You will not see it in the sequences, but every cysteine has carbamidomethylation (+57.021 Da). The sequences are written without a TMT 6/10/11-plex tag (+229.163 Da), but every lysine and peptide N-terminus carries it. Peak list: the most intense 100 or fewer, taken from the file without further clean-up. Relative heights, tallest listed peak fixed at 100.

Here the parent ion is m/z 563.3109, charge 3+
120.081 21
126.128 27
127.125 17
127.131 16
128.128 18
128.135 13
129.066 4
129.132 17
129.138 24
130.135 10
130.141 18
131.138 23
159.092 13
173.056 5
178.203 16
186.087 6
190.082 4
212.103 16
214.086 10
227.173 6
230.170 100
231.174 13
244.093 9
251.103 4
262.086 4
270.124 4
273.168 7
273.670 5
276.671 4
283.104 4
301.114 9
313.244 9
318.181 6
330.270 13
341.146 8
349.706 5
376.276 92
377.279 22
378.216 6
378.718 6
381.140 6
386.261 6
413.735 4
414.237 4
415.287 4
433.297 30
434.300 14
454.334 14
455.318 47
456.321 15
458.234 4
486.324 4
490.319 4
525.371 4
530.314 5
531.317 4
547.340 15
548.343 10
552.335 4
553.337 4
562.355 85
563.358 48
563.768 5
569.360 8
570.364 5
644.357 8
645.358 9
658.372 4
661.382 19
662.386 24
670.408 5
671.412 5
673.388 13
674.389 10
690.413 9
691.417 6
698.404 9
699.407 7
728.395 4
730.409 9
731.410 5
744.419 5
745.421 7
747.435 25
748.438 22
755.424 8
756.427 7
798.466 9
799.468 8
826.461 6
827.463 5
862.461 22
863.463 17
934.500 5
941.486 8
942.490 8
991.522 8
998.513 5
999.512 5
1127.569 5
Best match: no peptide assigned

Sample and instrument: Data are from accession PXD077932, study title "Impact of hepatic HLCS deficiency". The sample originates from Mus musculus. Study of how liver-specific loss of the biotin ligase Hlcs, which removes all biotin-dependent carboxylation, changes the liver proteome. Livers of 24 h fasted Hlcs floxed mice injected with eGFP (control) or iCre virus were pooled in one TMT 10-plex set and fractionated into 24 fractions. Protein digestion was performed with trypsin. Recorded with HCD fragmentation (instrument: Orbitrap Fusion Lumos).